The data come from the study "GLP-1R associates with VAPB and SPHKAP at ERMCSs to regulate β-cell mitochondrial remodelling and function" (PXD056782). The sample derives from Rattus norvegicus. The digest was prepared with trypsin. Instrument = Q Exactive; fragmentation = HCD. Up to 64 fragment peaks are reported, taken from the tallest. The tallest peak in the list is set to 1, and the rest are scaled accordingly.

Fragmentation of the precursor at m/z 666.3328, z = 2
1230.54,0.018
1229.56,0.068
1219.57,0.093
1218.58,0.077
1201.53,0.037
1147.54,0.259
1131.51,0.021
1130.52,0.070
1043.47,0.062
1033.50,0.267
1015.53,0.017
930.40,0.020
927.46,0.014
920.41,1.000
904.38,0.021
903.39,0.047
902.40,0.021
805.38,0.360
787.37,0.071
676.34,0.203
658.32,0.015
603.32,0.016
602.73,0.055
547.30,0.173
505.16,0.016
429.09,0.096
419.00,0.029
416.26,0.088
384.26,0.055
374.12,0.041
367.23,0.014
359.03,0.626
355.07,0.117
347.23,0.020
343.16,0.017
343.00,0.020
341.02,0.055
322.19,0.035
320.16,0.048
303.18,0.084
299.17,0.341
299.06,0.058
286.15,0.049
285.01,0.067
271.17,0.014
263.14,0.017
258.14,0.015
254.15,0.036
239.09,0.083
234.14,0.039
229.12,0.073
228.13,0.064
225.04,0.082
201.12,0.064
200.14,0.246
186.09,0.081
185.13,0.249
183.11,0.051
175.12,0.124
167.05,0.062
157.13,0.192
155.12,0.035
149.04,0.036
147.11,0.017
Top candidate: LANIDEEMLQR
Reliability: 99%
Other possibilities: n/a
Elemental formula: C55H94N16O20S
Theoretical neutral mass: 1330.6551 Da
Precursor mass error: -3.0 ppm
Cleavages seen: 10 of 10
Observed mass: 1330.651 Da
Peaks accounted for: 157.13 = a2 | 175.12 = y1 | 185.13 = b2 | 186.09 = internal AN | 200.14 = internal NI-28 | 201.12 = internal ID-28 | 228.13 = internal NI | 229.12 = internal ID | 271.17 = a3 | 286.15 = y2-17 | 299.17 = b3 | 303.18 = y2 | 343.16 = internal NID | 374.12 = internal DEE | 416.26 = y3 | 505.16 = internal DEEM | 547.30 = y4 | 676.34 = y5 | 787.37 = y6-18 | 805.38 = y6 | 902.40 = y7-18 | 903.39 = y7-17 | 920.41 = y7 | 1033.50 = y8 | 1130.52 = y9-17 | 1147.54 = y9 | 1218.58 = y10